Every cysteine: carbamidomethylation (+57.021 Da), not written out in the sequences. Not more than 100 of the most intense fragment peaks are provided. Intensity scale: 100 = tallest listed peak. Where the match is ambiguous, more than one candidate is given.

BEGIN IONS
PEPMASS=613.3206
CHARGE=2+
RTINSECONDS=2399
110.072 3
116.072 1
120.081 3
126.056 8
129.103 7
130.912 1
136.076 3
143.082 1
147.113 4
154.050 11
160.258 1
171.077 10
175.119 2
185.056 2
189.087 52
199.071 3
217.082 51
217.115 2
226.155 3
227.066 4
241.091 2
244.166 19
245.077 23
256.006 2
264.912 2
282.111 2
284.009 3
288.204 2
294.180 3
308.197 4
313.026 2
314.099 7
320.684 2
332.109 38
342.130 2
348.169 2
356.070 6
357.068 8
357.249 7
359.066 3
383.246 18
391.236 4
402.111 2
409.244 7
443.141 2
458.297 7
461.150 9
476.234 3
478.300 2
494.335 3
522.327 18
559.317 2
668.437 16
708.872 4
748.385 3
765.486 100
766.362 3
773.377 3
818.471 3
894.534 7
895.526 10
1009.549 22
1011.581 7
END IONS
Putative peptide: SEDEPPLTLPK (99%)
Monoisotopic mass: 1224.6238 Da | Mass error: +2.3 ppm | Share of listed intensity explained: 76% | Cleavages seen: 8 of 10 | Species: Homo sapiens | Stretches of unproven order: S1-E2, P6-L7
Labelled peaks: y1-H2O = 129.10; y1 = 147.11; a2 = 189.09; b2-H2O = 199.07; b2 = 217.08; y2-H2O = 226.16; int. ED-H2O = 227.07; y2 = 244.17; int. ED = 245.08; int. PPL = 308.20; b3-H2O = 314.10; b3 = 332.11; int. DEP = 342.13; y3 = 357.25; y7++ = 383.25; int. PPLT = 409.24; b4-H2O = 443.14; y4 = 458.30; b4 = 461.15; int. PPLTL = 522.33; y6 = 668.44; y7 = 765.49; y8 = 894.53; y9 = 1009.55

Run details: This sample is of Homo sapiens origin. Digested with trypsin. Fragmentation technique: HCD.